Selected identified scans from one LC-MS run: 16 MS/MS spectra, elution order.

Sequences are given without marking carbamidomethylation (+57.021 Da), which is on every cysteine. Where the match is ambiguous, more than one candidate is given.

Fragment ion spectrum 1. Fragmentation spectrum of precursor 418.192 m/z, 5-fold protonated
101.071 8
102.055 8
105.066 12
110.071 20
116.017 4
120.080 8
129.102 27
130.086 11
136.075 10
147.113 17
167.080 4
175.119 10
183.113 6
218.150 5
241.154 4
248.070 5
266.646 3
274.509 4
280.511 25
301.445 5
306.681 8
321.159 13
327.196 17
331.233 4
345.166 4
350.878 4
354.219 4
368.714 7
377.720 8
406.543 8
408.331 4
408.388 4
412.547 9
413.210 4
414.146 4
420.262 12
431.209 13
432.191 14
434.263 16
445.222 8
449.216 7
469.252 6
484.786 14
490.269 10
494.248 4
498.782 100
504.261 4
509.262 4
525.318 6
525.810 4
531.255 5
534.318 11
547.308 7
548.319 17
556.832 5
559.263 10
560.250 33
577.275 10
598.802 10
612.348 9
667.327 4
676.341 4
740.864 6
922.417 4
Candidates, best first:
  SCSGSQFHCVHSTPPSRR - good
Modified residues: only the fixed ones | Intensity explained: 15% | Cleavages seen: 7 of 17 | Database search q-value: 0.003 | Source protein: Low-density lipoprotein receptor-related protein 2 (LRP2, F6ZGI6) | Measured neutral mass: 2085.924 Da
Labelled peaks:
m/z 101.071: immonium Q
m/z 110.071: immonium H
m/z 120.080: immonium F
m/z 175.119: y1
m/z 248.070: b2
m/z 306.681: y5++
m/z 445.222: y11+++
m/z 469.252: y8++
m/z 494.248: y12+++
m/z 598.802: y10++
m/z 667.327: y11++
m/z 740.864: y12++

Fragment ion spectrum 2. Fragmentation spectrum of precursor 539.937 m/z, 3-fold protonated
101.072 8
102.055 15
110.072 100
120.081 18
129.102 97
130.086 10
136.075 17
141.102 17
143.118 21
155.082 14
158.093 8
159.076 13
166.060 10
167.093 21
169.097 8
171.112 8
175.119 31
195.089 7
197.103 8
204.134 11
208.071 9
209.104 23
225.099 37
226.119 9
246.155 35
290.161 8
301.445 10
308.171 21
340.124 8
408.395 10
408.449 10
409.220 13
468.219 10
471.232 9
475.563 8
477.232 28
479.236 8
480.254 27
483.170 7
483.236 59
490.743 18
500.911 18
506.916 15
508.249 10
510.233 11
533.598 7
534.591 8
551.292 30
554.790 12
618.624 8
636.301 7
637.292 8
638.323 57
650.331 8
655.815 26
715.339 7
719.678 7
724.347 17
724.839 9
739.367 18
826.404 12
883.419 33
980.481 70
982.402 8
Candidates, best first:
  VAHSDKPGSTSAASFR - firm
Modified residues: none | Intensity explained: 62% | Cleavages seen: 13 of 15 | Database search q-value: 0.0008 | Measured neutral mass: 1616.789 Da
Labelled peaks:
m/z 110.072: immonium H
m/z 120.081: immonium F
m/z 143.118: a2
m/z 155.082: internal PG
m/z 158.093: y1-NH3
m/z 159.076: internal SA
m/z 171.112: b2
m/z 175.119: y1
m/z 197.103: internal HS-CO
m/z 209.104: internal AH
m/z 225.099: internal HS
m/z 290.161: b3-H2O
m/z 308.171: b3
m/z 340.124: internal HSD
m/z 409.220: y3
m/z 468.219: internal HSDK
m/z 480.254: y4
m/z 483.236: y14+++
m/z 490.743: b10++
m/z 506.916: y15+++
m/z 510.233: b5
m/z 551.292: y5
m/z 554.790: y11++
m/z 638.323: b6
m/z 655.815: y13++
m/z 715.339: y14-H2O++
m/z 724.347: y14++
m/z 739.367: y7
m/z 826.404: y8
m/z 883.419: y9
m/z 980.481: b10

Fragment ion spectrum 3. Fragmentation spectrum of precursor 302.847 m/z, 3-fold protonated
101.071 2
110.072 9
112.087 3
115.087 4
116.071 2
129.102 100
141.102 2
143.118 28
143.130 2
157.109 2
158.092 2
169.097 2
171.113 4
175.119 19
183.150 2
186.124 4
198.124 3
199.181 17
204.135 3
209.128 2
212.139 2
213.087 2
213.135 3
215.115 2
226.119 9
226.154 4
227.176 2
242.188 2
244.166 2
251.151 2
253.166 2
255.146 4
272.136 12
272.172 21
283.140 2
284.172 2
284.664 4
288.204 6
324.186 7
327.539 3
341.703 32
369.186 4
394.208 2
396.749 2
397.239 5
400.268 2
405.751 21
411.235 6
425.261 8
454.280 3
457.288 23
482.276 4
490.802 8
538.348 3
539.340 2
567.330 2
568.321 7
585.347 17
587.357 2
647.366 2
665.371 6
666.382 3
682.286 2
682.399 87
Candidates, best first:
  RDPLHIR - good
Modified residues: none | Intensity explained: 14% | Cleavages seen: 5 of 6 | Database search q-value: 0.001 | Measured neutral mass: 905.519 Da
Labelled peaks:
m/z 110.072: immonium H
m/z 112.087: immonium R-NH3
m/z 157.109: y1-H2O
m/z 158.092: y1-NH3
m/z 175.119: y1
m/z 213.135: y3++
m/z 272.136: b2
m/z 288.204: y2
m/z 369.186: b3
m/z 425.261: y3
m/z 454.280: a4
m/z 482.276: b4
m/z 538.348: y4

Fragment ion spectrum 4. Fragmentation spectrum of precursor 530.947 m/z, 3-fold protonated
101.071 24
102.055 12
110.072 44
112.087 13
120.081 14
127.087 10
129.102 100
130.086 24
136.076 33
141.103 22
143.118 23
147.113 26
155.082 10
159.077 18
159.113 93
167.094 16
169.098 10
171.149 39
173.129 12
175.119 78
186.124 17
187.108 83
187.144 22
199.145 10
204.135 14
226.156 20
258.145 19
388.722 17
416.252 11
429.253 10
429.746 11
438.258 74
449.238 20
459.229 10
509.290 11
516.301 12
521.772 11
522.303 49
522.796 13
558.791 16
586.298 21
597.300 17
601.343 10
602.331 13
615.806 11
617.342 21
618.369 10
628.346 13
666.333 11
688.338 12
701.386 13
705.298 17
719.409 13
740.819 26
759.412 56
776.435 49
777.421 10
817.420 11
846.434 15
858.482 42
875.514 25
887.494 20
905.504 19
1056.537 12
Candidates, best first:
  VVQAHEDIIHSSGAK - good
Modified residues: none | Intensity explained: 25% | Cleavages seen: 6 of 14 | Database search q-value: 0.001 | Source protein: Quinone oxidoreductase (CRYZ, F6WB51) | Measured neutral mass: 1589.819 Da
Labelled peaks:
m/z 101.071: immonium Q
m/z 102.055: immonium E
m/z 110.072: immonium H
m/z 129.102: y1-H2O
m/z 130.086: y1-NH3
m/z 147.113: y1
m/z 171.149: a2
m/z 199.145: b2
m/z 258.145: y3-NH3
m/z 449.238: y5
m/z 586.298: y6
m/z 597.300: y11++
m/z 688.338: y13-NH3++
m/z 1056.537: y10

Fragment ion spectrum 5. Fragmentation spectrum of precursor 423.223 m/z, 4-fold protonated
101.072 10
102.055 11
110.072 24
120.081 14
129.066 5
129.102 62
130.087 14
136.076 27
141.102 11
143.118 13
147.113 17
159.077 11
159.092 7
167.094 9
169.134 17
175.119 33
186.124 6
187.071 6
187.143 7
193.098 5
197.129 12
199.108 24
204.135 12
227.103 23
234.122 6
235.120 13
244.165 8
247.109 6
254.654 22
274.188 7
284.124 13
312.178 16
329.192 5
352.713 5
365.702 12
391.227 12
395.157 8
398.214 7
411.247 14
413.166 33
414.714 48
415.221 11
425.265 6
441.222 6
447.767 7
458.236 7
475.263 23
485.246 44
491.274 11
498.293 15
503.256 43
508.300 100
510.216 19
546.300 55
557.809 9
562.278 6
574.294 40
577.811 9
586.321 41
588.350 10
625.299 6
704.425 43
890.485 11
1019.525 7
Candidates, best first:
  RATSSAPEGEPVPHVR - firm
Modified residues: none | Intensity explained: 48% | Cleavages seen: 10 of 15 | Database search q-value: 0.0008 | Source protein: Apoptosis-inducing factor 1, mitochondrial (AIFM1, F6WXF6) | Measured neutral mass: 1688.863 Da
Labelled peaks:
m/z 102.055: immonium E
m/z 110.072: immonium H
m/z 175.119: y1
m/z 254.654: y4++
m/z 274.188: y2
m/z 284.124: internal PEG
m/z 329.192: b3
m/z 352.713: y6++
m/z 398.214: b4-H2O
m/z 411.247: y3
m/z 413.166: internal PEGE
m/z 475.263: a5
m/z 485.246: b5-H2O
m/z 491.274: y4-NH3
m/z 503.256: b5
m/z 508.300: y4
m/z 546.300: a6
m/z 574.294: b6
m/z 704.425: y6
m/z 890.485: y8
m/z 1019.525: y9

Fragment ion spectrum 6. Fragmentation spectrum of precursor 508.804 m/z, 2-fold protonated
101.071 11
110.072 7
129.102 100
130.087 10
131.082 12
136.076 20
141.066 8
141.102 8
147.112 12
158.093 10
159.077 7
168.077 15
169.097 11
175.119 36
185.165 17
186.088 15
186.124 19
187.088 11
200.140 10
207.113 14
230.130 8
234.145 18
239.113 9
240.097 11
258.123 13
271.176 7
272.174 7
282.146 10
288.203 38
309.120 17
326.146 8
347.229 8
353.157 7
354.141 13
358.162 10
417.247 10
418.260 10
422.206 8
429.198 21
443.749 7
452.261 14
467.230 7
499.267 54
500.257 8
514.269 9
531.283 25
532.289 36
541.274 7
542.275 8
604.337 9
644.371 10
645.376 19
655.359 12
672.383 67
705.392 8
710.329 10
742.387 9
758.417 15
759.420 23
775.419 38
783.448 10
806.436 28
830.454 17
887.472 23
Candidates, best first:
  LKDELAISK - good
Modified residues: none | Intensity explained: 20% | Cleavages seen: 5 of 8 | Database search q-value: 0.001 | Source protein: B-cell receptor-associated protein (BCAP31, A0A3Q2HD05) | Measured neutral mass: 1015.593 Da
Labelled peaks:
m/z 129.102: y1-H2O
m/z 130.087: y1-NH3
m/z 147.112: y1
m/z 234.145: y2
m/z 347.229: y3
m/z 443.749: y8-NH3++
m/z 452.261: y8++
m/z 775.419: y7

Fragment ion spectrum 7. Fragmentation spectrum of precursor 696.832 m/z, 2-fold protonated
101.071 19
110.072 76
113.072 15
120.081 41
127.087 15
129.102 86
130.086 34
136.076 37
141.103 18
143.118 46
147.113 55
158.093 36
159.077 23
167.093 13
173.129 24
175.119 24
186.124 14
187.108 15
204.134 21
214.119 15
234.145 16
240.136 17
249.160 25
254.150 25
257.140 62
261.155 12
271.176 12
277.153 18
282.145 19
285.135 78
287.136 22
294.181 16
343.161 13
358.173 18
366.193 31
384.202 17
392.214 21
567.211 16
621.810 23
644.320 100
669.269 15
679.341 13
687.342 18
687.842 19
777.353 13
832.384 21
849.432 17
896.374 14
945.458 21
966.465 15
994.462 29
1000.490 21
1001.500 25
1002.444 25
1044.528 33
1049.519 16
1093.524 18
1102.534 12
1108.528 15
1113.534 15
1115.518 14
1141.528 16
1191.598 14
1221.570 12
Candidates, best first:
  HFVIFCAHSM(+15.99)K - good
Modified residues: oxidation on M10 | Intensity explained: 36% | Cleavages seen: 4 of 10 | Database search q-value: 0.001 | Measured neutral mass: 1391.649 Da
Labelled peaks:
m/z 110.072: immonium H
m/z 120.081: immonium F
m/z 129.102: y1-H2O
m/z 130.086: y1-NH3
m/z 147.113: y1
m/z 257.140: a2
m/z 285.135: b2
m/z 366.193: b3-H2O
m/z 384.202: b3
m/z 896.374: y7
m/z 945.458: y8-CH4SO
m/z 1044.528: y9-CH4SO
m/z 1108.528: y9
m/z 1191.598: y10-CH4SO

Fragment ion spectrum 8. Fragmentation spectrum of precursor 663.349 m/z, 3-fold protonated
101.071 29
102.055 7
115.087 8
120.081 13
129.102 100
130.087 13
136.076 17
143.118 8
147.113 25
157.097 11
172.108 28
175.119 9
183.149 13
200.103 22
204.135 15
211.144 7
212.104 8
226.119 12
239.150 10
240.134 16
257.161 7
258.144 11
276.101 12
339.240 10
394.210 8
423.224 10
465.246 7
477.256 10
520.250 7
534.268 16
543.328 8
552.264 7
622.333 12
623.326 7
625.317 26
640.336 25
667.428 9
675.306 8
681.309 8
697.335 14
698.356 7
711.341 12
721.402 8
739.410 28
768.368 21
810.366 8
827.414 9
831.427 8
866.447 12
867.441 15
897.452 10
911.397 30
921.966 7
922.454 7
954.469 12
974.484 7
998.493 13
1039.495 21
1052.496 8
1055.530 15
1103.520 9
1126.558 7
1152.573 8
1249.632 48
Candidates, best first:
  KQAGPASVPLKTEEEFEK - firm
Modified residues: none | Intensity explained: 64% | Cleavages seen: 10 of 17 | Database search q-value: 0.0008 | Measured neutral mass: 1987.025 Da
Labelled peaks:
m/z 101.071: immonium Q
m/z 102.055: immonium E
m/z 120.081: b2-H2O++
m/z 129.102: y1-H2O
m/z 130.087: y1-NH3
m/z 147.113: y1
m/z 172.108: internal QA-CO
m/z 183.149: internal PL-CO
m/z 200.103: internal QA
m/z 211.144: internal PL
m/z 226.119: internal AGP
m/z 239.150: b2-H2O
m/z 240.134: b2-NH3
m/z 257.161: b2
m/z 258.144: y2-H2O
m/z 339.240: internal PLK
m/z 423.224: y3
m/z 465.246: b5-NH3
m/z 520.250: y8++
m/z 552.264: y4
m/z 622.333: b7-H2O
m/z 625.317: y10++
m/z 640.336: b7
m/z 681.309: y5
m/z 721.402: b8-H2O
m/z 739.410: b8
m/z 866.447: y16++
m/z 911.397: y7
m/z 921.966: y17-NH3++
m/z 1039.495: y8
m/z 1152.573: y9
m/z 1249.632: y10

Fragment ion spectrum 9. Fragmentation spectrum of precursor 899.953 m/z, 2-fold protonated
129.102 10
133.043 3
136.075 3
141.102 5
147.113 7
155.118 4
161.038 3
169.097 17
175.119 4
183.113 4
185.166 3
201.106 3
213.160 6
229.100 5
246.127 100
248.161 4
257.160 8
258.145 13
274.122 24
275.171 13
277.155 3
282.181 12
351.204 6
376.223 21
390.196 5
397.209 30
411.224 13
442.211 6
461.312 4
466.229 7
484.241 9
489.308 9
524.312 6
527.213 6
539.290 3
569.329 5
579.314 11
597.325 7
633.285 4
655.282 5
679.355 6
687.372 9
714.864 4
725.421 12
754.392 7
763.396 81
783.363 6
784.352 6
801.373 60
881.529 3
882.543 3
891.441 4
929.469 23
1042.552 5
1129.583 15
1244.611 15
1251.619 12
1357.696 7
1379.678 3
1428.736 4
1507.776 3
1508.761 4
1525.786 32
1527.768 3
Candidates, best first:
  CIPALDSIKPANEDQK - firm
Modified residues: only the fixed ones | Intensity explained: 77% | Cleavages seen: 12 of 15 | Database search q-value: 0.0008 | Measured neutral mass: 1797.891 Da
Labelled peaks:
m/z 129.102: y1-H2O
m/z 133.043: a1
m/z 141.102: internal PA-CO
m/z 147.113: y1
m/z 169.097: internal PA
m/z 246.127: a2
m/z 257.160: y2-H2O
m/z 258.145: y2-NH3
m/z 274.122: b2
m/z 275.171: y2
m/z 282.181: internal IPA
m/z 390.196: y3
m/z 397.209: internal PALD
m/z 442.211: b4
m/z 484.241: internal PALDS
m/z 527.213: internal PANED
m/z 539.290: b10-H2O++
m/z 597.325: internal PALDSI
m/z 633.285: y5
m/z 679.355: y12++
m/z 714.864: y13++
m/z 754.392: y14-H2O++
m/z 763.396: y14++
m/z 783.363: y7-H2O
m/z 784.352: y7-NH3
m/z 801.373: y7
m/z 891.441: prec-NH3++
m/z 929.469: y8
m/z 1042.552: y9
m/z 1129.583: y10
m/z 1244.611: y11
m/z 1357.696: y12
m/z 1428.736: y13
m/z 1507.776: y14-H2O
m/z 1508.761: y14-NH3
m/z 1525.786: y14

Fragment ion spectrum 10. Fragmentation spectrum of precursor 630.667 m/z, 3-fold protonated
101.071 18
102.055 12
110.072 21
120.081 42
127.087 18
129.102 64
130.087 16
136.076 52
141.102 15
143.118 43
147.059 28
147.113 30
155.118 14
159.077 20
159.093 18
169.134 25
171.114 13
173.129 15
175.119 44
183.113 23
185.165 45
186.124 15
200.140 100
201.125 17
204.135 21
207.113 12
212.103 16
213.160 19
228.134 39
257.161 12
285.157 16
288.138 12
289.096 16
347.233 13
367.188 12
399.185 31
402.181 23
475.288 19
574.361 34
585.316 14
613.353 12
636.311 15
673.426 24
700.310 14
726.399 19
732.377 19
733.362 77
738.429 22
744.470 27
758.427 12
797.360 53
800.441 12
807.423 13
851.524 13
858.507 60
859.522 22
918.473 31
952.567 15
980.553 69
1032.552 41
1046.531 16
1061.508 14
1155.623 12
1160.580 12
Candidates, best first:
  VLSRPNALELPSM(+15.99)YQR - good
Modified residues: oxidation on M13 | Intensity explained: 29% | Cleavages seen: 6 of 15 | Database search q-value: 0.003 | Measured neutral mass: 1888.979 Da
Labelled peaks:
m/z 101.071: immonium Q
m/z 102.055: immonium E
m/z 136.076: immonium Y
m/z 175.119: y1
m/z 185.165: a2
m/z 213.160: b2
m/z 367.188: y6-CH4SO++
m/z 399.185: y6++
m/z 636.311: y5-CH4SO
m/z 700.310: y5
m/z 733.362: y6-CH4SO
m/z 738.429: b7
m/z 797.360: y6
m/z 980.553: b9

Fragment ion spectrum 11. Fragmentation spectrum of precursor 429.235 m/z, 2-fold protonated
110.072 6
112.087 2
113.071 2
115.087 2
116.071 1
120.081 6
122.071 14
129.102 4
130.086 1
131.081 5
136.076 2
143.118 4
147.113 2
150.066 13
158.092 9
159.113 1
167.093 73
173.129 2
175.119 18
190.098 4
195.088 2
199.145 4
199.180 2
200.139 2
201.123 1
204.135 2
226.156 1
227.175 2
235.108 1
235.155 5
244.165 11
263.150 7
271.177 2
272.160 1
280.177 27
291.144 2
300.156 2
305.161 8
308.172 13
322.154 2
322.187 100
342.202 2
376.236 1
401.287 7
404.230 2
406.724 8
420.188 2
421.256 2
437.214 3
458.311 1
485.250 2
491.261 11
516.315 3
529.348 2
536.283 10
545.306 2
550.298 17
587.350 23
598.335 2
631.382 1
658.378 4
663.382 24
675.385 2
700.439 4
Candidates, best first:
  GHLLDFR - good
Modified residues: none | Intensity explained: 64% | Cleavages seen: 5 of 6 | Measured neutral mass: 856.455 Da
Labelled peaks:
m/z 110.072: immonium H
m/z 112.087: immonium R-NH3
m/z 120.081: immonium F
m/z 158.092: y1-NH3
m/z 167.093: a2
m/z 175.119: y1
m/z 195.088: b2
m/z 199.180: internal LL-CO
m/z 227.175: internal LL
m/z 280.177: a3
m/z 305.161: y2-NH3
m/z 308.172: b3
m/z 322.187: y2
m/z 342.202: internal LLD
m/z 420.188: y3-NH3
m/z 421.256: b4
m/z 437.214: y3
m/z 536.283: b5
m/z 550.298: y4
m/z 663.382: y5

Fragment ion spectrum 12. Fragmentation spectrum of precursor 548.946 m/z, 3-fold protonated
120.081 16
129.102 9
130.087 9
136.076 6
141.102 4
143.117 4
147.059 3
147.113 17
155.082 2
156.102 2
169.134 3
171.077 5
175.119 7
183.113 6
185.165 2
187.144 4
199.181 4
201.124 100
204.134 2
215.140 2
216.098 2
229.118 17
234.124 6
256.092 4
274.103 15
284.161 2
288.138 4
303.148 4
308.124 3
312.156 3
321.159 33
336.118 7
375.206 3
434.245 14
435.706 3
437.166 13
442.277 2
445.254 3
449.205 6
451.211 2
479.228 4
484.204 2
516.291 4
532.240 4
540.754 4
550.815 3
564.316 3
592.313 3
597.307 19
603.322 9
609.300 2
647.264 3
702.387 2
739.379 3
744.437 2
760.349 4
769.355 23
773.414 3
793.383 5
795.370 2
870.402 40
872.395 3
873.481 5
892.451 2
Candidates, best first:
  TVMLFNLGSAYCLR - good
Modified residues: only the fixed ones | Intensity explained: 33% | Cleavages seen: 5 of 13 | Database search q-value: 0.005 | Measured neutral mass: 1643.816 Da
Labelled peaks:
m/z 120.081: immonium F
m/z 136.076: immonium Y
m/z 175.119: y1
m/z 183.113: b2-H2O
m/z 201.124: b2
m/z 216.098: internal GSA
m/z 375.206: internal LFN
m/z 445.254: b4
m/z 592.313: b5
m/z 769.355: y6

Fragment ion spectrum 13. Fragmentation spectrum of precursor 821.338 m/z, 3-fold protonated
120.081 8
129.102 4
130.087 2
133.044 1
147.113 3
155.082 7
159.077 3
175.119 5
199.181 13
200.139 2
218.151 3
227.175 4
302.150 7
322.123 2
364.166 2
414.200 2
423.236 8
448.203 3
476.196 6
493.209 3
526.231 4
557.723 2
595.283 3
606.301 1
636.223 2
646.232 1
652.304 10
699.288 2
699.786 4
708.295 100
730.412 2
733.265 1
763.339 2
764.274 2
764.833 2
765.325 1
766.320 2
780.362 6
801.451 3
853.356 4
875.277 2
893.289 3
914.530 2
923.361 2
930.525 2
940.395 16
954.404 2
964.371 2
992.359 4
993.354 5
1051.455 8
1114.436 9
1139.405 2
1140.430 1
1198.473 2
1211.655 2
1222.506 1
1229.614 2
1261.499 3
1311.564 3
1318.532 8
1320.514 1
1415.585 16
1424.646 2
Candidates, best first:
  MDHDFSCVFTGNPTSCIEGCK - firm
Modified residues: only the fixed ones | Intensity explained: 17% | Cleavages seen: 13 of 20 | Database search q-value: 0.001 | Measured neutral mass: 2460.992 Da
Labelled peaks:
m/z 120.081: immonium F
m/z 129.102: y1-H2O
m/z 130.087: y1-NH3
m/z 133.044: immonium C(cam)
m/z 147.113: y1
m/z 364.166: y3
m/z 493.209: y4
m/z 526.231: y9++
m/z 606.301: y5
m/z 646.232: b5
m/z 733.265: b6
m/z 766.320: y6
m/z 853.356: y7
m/z 875.277: b7-H2O
m/z 893.289: b7
m/z 954.404: y8
m/z 964.371: a8
m/z 992.359: b8
m/z 1051.455: y9
m/z 1222.506: y11

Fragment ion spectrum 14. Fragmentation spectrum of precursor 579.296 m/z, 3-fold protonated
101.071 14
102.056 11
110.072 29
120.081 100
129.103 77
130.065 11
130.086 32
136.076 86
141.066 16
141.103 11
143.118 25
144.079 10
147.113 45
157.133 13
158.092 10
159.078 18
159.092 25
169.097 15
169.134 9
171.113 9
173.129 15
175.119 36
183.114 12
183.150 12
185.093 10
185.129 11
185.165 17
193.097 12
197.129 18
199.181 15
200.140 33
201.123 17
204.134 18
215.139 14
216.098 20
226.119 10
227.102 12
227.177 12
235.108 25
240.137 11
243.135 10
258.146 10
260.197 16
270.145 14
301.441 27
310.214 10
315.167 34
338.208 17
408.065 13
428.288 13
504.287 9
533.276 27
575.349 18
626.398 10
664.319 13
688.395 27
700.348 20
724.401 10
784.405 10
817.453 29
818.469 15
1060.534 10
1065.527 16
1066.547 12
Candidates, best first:
  (-17.03)-QLLADFSCDKFPAIK - firm
Modified residues: cyclisation to pyroglutamate on the N-terminus | Intensity explained: 33% | Cleavages seen: 8 of 14 | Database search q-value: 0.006 | Source protein: protein-glutamine gamma-glutamyltransferase (TGM3, F6YMM5) | Measured neutral mass: 1734.866 Da
Labelled peaks:
m/z 101.071: immonium Q
m/z 120.081: immonium F
m/z 129.103: y1-H2O
m/z 130.086: y1-NH3
m/z 147.113: y1
m/z 197.129: a2
m/z 260.197: y2
m/z 310.214: a3
m/z 338.208: b3
m/z 428.288: y4
m/z 533.276: y9++
m/z 575.349: y5
m/z 664.319: y11++
m/z 818.469: y7
m/z 1065.527: y9

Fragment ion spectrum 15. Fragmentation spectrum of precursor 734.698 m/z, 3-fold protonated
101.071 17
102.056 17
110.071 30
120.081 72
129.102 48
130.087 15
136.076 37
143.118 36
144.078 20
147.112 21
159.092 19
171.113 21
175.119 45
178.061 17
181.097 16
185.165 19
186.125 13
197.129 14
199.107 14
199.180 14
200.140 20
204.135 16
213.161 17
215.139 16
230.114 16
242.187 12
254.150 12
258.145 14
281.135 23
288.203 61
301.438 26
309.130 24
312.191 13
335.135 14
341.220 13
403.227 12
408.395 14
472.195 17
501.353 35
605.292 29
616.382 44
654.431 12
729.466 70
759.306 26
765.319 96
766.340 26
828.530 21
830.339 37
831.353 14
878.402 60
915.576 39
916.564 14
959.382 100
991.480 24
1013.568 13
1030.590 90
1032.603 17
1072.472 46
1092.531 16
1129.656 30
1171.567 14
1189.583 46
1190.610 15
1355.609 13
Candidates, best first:
  TSTQFLSFTPTLICSDDLR - firm
Modified residues: only the fixed ones | Intensity explained: 28% | Cleavages seen: 9 of 18 | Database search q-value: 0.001 | Source protein: AP-2 complex subunit alpha (AP2A2, A0A9L0R5S8) | Measured neutral mass: 2201.072 Da
Labelled peaks:
m/z 101.071: immonium Q
m/z 120.081: immonium F
m/z 175.119: y1
m/z 288.203: y2
m/z 312.191: internal PTL
m/z 403.227: y3
m/z 605.292: y5
m/z 765.319: y6
m/z 878.402: y7
m/z 991.480: y8
m/z 1092.531: y9
m/z 1171.567: y10-H2O
m/z 1189.583: y10

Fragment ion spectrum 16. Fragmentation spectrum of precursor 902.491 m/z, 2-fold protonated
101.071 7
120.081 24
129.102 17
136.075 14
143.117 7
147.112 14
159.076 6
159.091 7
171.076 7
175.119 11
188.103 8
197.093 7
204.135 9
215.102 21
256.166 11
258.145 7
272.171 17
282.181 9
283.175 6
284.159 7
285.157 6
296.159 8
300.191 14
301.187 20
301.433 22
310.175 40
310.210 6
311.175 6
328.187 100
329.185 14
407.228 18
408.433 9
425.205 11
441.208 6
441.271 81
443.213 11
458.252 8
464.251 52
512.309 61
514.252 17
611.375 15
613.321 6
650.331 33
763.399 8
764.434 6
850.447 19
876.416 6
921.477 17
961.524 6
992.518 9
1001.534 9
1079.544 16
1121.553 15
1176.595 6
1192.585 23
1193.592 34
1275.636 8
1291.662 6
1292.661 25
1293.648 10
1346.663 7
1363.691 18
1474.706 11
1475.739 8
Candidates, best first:
  (+42.01)-ATLLAVNSAASLWGPYK - good
Modified residues: acetylation on the N-terminus | Intensity explained: 64% | Cleavages seen: 15 of 16 | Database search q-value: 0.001 | Source protein: Nucleoporin 205 (NUP205, A0A3Q2KNY0) | Measured neutral mass: 1802.967 Da
Labelled peaks:
m/z 129.102: y1-H2O
m/z 136.075: immonium Y
m/z 147.112: y1
m/z 159.076: internal SA
m/z 159.091: immonium W
m/z 197.093: b2-H2O
m/z 215.102: b2
m/z 285.157: internal AVN
m/z 300.191: a3
m/z 310.175: y2
m/z 328.187: b3
m/z 407.228: y3
m/z 441.271: b4
m/z 464.251: y4
m/z 512.309: b5
m/z 611.375: b6
m/z 650.331: y5
m/z 763.399: y6
m/z 850.447: y7
m/z 921.477: y8
m/z 992.518: y9
m/z 1079.544: y10
m/z 1193.592: y11
m/z 1275.636: y12-NH3
m/z 1292.661: y12
m/z 1346.663: y13-NH3
m/z 1363.691: y13

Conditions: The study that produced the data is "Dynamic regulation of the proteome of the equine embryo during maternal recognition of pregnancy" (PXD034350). Taxon: Equus caballus. The study examines how the proteome and transcriptome of the equine embryo change during maternal recognition of pregnancy. Embryos were collected by uterine flushing from mares on days 10 to 13 after ovulation, and proteins were compared mainly between small (≤5 mm) and large (≥7 mm) embryos. The protease here was trypsin. Precursors were fragmented using HCD; instrument: Q Exactive HF.